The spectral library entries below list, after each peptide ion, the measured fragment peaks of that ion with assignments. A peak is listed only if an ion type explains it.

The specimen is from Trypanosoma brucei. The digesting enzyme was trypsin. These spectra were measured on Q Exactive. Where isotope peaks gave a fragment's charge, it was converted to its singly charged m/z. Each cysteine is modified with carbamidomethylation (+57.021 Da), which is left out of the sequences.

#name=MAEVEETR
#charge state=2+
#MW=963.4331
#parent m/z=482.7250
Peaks
102.056:0.256 imm E
104.053:0.713 imm M
158.093:0.144 y1-NH3
175.090:0.781 a2
175.119:0.558 y1
203.085:0.485 b2
276.167:0.422 y2
332.130:0.196 b3
405.210:0.162 y3
534.253:0.531 y4
633.322:0.717 y5
744.352:0.242 y6-H2O
762.362:0.953 y6
833.400:1.000 y7
//
Match confidence: 0.99

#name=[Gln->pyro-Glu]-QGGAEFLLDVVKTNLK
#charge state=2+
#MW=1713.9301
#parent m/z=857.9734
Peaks
120.081:0.106 imm F
129.103:0.129 y1-H2O
130.087:0.072 y1-NH3
147.113:0.095 y1
199.181:0.125 internal LL-CO
201.087:0.072 internal AE
227.176:0.094 internal LL
258.109:0.157 internal GAE
260.197:0.057 y2
269.125:0.380 a4
297.120:0.509 b4
328.186:0.084 internal LDV
374.240:0.059 y3
398.166:0.052 a5
426.163:1.000 b5
475.291:0.197 y4
489.272:0.058 internal FLLD
545.235:0.090 a6
555.222:0.059 b6-H2O
573.232:0.663 b6
603.385:0.223 y5
645.398:0.076 y11^2+
686.315:0.190 b7
702.455:0.172 y6
799.400:0.055 b8
801.520:0.204 y7
916.549:0.498 y8
1029.632:0.622 y9
1142.717:0.406 y10
1289.795:0.089 y11
1714.942:0.482 precursor
//
Match confidence: 0.99

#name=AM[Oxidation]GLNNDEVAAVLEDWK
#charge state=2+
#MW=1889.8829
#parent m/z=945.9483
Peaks
129.102:0.274 y1-H2O
147.113:0.306 y1
159.092:0.727 imm W
219.081:0.243 b2
276.102:0.594 b3
325.187:0.162 b4-CH4SO
333.192:0.841 y2
448.218:0.373 y3
577.252:0.320 y4
690.348:0.947 y5
789.421:0.446 y6
860.449:0.754 y7
931.482:1.000 y8
1030.551:0.202 y9
1159.595:0.177 y10
//
Match confidence: 0.99

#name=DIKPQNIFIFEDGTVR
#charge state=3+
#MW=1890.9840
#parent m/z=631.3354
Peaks
120.081:0.899 imm F
175.120:0.146 y1
201.124:0.199 a2
229.118:0.061 b2
233.165:0.147 internal IF-CO
249.124:0.069 internal FE-CO
261.160:0.079 internal IF
277.118:0.062 internal FE
340.161:0.104 internal PQN
432.257:0.459 y4
453.248:0.117 internal PQNI
547.284:0.386 y5
676.328:0.421 y6
679.343:0.109 b6-NH3
696.369:0.544 b6
781.459:0.099 a7
809.451:0.070 b7
823.395:1.000 y7
936.480:0.515 y8
956.524:0.184 b8
1069.605:0.061 b9
1083.549:0.319 y9
//
Match confidence: 0.99